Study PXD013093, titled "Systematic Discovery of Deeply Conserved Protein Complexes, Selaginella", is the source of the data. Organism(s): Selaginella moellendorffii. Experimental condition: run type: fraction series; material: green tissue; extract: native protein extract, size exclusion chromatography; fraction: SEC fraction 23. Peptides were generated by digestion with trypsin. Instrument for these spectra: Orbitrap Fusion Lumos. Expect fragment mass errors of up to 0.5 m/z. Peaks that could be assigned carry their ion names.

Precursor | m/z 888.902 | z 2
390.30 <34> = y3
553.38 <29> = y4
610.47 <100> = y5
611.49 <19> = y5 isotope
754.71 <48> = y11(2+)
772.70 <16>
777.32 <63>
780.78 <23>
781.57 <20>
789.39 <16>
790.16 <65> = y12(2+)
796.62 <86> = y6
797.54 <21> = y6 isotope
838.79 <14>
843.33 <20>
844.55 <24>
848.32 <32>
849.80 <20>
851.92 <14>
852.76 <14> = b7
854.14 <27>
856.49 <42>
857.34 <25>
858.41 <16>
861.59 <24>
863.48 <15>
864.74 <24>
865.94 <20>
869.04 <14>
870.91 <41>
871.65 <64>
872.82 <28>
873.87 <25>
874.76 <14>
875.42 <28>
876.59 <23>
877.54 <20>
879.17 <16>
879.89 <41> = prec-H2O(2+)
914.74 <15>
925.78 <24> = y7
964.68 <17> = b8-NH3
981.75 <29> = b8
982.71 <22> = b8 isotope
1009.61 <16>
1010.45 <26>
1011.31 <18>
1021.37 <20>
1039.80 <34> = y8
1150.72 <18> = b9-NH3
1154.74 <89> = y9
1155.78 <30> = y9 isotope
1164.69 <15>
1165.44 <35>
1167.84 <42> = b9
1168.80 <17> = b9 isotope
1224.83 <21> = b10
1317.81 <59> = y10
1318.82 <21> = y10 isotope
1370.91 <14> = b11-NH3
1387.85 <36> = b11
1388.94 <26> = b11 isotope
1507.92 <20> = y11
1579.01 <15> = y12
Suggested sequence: VVAW(+3.99)YDNEWGYSQR [very likely]
Modified residues: oxidation to kynurenine on W4; Molecular formula: C81H109N21O25; Calculated mass: 1775.7903 Da; Intensity explained: 53%; Cleavages seen: 10 of 13; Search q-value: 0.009; Precursor neutral mass: 1775.789 Da